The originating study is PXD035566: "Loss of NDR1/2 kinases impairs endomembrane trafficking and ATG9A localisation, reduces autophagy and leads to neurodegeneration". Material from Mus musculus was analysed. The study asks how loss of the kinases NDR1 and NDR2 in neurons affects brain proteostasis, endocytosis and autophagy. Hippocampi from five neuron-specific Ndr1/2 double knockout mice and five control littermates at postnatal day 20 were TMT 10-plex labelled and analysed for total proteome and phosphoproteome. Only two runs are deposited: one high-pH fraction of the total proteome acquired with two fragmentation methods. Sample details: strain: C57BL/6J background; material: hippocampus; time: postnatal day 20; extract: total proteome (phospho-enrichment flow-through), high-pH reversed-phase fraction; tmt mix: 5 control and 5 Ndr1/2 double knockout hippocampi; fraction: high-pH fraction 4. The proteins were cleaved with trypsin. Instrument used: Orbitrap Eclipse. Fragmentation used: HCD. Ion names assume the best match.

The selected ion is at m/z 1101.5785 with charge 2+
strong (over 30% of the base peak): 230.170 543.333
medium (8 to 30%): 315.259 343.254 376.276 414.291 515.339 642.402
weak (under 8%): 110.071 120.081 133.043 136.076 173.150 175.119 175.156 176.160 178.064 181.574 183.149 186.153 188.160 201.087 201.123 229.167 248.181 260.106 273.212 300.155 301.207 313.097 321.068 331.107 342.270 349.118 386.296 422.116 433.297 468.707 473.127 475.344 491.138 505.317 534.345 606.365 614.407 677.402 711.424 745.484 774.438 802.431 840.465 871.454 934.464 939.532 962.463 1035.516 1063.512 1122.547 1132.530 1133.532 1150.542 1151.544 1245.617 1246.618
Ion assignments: {"133.043": "imm. C(cam)", "136.076": "imm. Y", "201.087": "int AE", "201.123": "int SI", "230.170": "whole tag", "260.106": "int VC(+57.02)", "300.155": "int AEV", "315.259": "a1", "321.068": "int C(+57.02)C(+57.02)", "331.107": "int C(+57.02)TS-H2O", "343.254": "b1", "349.118": "int C(+57.02)TS", "376.276": "y1", "386.296": "a2", "414.291": "b2", "422.116": "int C(+57.02)C(+57.02)T", "505.317": "y2", "515.339": "a3", "543.333": "b3", "606.365": "y3", "614.407": "a4", "642.402": "b4", "677.402": "y4", "774.438": "a5", "802.431": "b5", "840.465": "y5", "934.464": "a6", "939.532": "y6", "962.463": "b6", "1035.516": "a7", "1063.512": "b7", "1122.547": "a8", "1132.530": "b8-H2O", "1133.532": "b8-H2O isotope", "1150.542": "b8", "1151.544": "b8 isotope", "1245.617": "b9-H2O", "1246.618": "b9-H2O isotope"}
Call: (+229.16)-IAEVC(+57.02)C(+57.02)TSIVYATEK(+229.16), 0.50; else (+229.16)-LAEVC(+57.02)C(+57.02)TSIVYATEK(+229.16), 0.50
I/L variants: identical fragment masses.
Observed mass: 2201.142 Da